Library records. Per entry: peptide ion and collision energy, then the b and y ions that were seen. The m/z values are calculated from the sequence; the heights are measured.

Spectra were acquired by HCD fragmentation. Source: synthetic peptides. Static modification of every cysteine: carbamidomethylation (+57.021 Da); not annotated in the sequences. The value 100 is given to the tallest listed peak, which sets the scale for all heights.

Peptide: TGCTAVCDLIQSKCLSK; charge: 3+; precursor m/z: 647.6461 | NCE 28
147.113 7 y1
159.076 17 b2
234.145 7 y2
319.107 18 b3
420.155 2 b4
491.192 3 b5
507.260 7 y4
538.810 4 y9++
596.324 12 y10++
676.339 34 y11++
722.387 11 y6
725.873 46 y12++
761.392 69 y13++
811.916 100 y14++
850.445 19 y7
891.931 34 y15++
920.442 28 y16++
963.529 8 y8
1351.671 2 y11

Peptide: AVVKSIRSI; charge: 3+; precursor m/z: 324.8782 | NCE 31
132.102 1 y1
171.113 6 b2
219.134 1 y2
352.227 9 y6++
375.235 9 y3
401.761 2 y7++
488.319 10 y4
575.351 100 y5
703.446 41 y6
802.515 4 y7

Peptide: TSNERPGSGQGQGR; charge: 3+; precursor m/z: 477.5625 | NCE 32
189.087 13 b2
232.140 3 y2
417.220 21 y4
422.207 6 y9++
500.258 16 y10++
564.779 24 y11++
602.300 2 y6
621.800 100 y12++
665.316 67 y13++
746.354 2 y8
843.407 17 y9

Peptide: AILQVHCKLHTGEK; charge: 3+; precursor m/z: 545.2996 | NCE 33
147.113 7 y1
185.128 26 b2
276.155 2 y2
286.145 1 y5++
298.213 3 b3
333.177 6 y3
342.687 1 y6++
426.271 1 b4
434.225 12 y4
486.750 4 y8++
555.280 28 y9++
571.283 9 y5
604.814 24 y10++
668.843 19 y11++
679.872 1 b12++
684.367 7 y6
725.385 100 y12++
781.927 5 y13++
812.462 5 y7
972.493 11 y8
1109.552 8 y9
1208.620 4 y10

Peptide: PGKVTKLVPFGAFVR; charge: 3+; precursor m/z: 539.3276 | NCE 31
155.081 4 b2
175.119 7 y1
274.187 2 y2
283.176 9 b3
306.197 5 b6++
348.695 1 y6++
362.739 20 b7++
382.245 9 b4
397.221 87 y7++
412.274 48 b8++
421.256 4 y3
446.756 3 y8++
460.800 4 b9++
483.293 5 b5
492.293 4 y4
534.334 3 b10++
549.314 43 y5
562.845 1 b11++
567.345 2 y10++
598.364 1 b12++
611.388 8 b6
617.869 3 y11++
667.403 3 y12++
696.383 29 y6
724.472 12 b7
731.451 3 y13++
759.961 8 y14++
793.436 100 y7
823.540 19 b8
892.504 6 y8
1005.588 3 y9
1234.731 1 y11

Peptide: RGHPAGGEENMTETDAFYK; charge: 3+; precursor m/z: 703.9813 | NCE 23
147.113 9 y1
214.130 2 b2
260.143 13 b5++
288.654 4 b6++
310.176 13 y2
317.164 7 b7++
351.189 31 b3
381.686 19 b8++
446.207 43 b9++
457.245 7 y3
487.727 8 y8++
503.228 100 b10++
519.279 10 b5
528.282 12 y4
553.247 7 y9++
568.749 88 b11++
610.269 23 y10++
619.273 38 b12++
633.322 2 b7
643.309 10 y5
674.790 14 y11++
683.794 28 b13++
734.318 10 b14++
744.356 31 y6
762.364 10 b8
791.831 13 b15++
796.333 2 y14++
827.350 17 b16++
873.399 43 y7
880.378 30 y16++
891.407 14 b9
900.884 12 b17++
974.447 87 y8
982.416 5 b18++
1005.450 12 b10
1105.487 17 y9
1136.490 5 b11
1219.530 13 y10
1237.538 2 b12
1348.573 3 y11

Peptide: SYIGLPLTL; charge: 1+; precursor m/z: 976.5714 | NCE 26
233.150 9 y2
251.103 3 b2
346.234 1 y3
364.187 2 b3
421.208 21 b4
443.286 100 y4
534.292 14 b5
556.370 4 y5
613.392 2 y6
631.345 5 b6
726.476 3 y7
744.429 5 b7
845.477 5 b8

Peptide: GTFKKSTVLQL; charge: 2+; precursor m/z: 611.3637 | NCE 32
132.102 28 y1
159.076 34 b2
260.160 67 y2
532.329 17 y9++
545.816 48 b10++
562.335 18 b5
849.483 58 b8
962.567 100 b9

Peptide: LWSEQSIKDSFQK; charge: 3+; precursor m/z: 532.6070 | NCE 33
147.113 60 y1
275.171 8 y2
300.171 21 b2
376.701 4 y6++
387.203 7 b3
422.240 5 y3
476.759 5 y8++
509.272 25 y4
540.788 22 y9++
605.309 21 y10++
624.299 16 y5
648.825 100 y11++
661.325 13 b11++
741.865 30 y12++
752.394 21 y6
865.478 13 y7
952.510 26 y8

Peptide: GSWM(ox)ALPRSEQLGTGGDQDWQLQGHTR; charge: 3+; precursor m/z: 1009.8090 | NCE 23
175.119 38 y1
276.167 42 y2
413.226 25 y3
470.247 88 y4
478.175 23 b4
513.267 55 y8++
549.213 23 b5
570.781 15 y9++
598.306 100 y5
630.296 17 b11++
634.810 64 y10++
662.297 42 b6
692.324 22 y11++
711.390 67 y6
749.345 33 y13++
765.872 13 b14++
799.869 24 y14++
828.380 50 y15++
839.448 36 y7
884.922 15 y16++
948.951 14 y17++
1001.950 64 b19++
1025.528 40 y8
1140.554 35 y9
1183.565 62 y21++
1215.561 14 b22++
1240.107 22 y22++
1275.626 27 y23++
1372.668 24 b12
1655.752 14 y15

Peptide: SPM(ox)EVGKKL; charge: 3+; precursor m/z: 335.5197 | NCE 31
132.102 18 y1
185.092 35 b2
223.160 10 y4++
260.197 100 y2
272.694 13 y5++
332.127 9 b3
337.216 5 y6++
388.292 17 y3
410.733 13 y7++
445.313 76 y4
459.260 15 y8++
461.170 16 b4
544.382 37 y5
673.424 22 y6
820.460 9 y7